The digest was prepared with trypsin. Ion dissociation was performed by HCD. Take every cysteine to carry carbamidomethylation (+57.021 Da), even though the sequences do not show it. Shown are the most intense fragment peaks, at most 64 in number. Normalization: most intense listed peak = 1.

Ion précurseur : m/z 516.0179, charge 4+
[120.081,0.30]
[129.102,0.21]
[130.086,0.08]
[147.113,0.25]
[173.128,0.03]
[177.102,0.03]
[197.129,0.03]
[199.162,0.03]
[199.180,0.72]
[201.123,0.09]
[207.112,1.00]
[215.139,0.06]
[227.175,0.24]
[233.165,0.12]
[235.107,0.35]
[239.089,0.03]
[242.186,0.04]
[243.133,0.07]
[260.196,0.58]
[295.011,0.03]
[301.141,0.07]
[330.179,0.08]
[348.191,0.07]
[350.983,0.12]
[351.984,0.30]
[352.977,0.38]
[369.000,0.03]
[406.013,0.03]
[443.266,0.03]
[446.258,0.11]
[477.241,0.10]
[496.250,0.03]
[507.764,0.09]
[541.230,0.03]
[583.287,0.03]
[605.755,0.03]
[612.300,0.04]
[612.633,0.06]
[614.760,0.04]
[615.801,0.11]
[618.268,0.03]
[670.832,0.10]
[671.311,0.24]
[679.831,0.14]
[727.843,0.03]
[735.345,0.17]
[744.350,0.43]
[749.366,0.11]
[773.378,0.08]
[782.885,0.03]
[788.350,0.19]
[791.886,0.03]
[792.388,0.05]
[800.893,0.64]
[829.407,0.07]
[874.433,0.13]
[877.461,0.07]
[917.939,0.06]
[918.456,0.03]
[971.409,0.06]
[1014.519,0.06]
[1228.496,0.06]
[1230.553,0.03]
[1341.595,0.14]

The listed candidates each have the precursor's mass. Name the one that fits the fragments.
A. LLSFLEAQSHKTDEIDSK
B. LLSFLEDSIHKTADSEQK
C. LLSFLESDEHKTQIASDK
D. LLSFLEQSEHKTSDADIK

Option D. b and y ions matched in the spectrum: 9 for A, 9 for B, 9 for C and 16 for D.

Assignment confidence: 0.99
Annotation: 207.112: int. SF-28 | 199.180: a2 | 800.893: y14^2 | 260.196: y2 | 744.350: y13^2 | 235.107: int. SF | 120.081: imm. F | 147.113: y1 | 227.175: b2 | 671.311: y12-17^2 | 129.102: y1-18 | 735.345: y13-18^2 | 679.831: y12^2 | 874.433: y15^2 | 446.258: y4 | 749.366: y7 | 615.801: y11^2 | 507.764: y9^2 | 201.123: int. LS | 330.179: int. LSF-18 | 130.086: y1-17 | 877.461: y8 | 348.191: int. LSF | 243.133: int. LE | 917.939: y16^2 | 1014.519: y9 | 612.633: y16^3+i | 215.139: int. LE-28 | 792.388: y14-18^2+i | 242.186: y2-18 | 612.300: y16^3 | 583.287: y15^3 | 443.266: b4-18 | 173.128: int. LS-28 | 791.886: y14-18^2 | 496.250: int. EHKT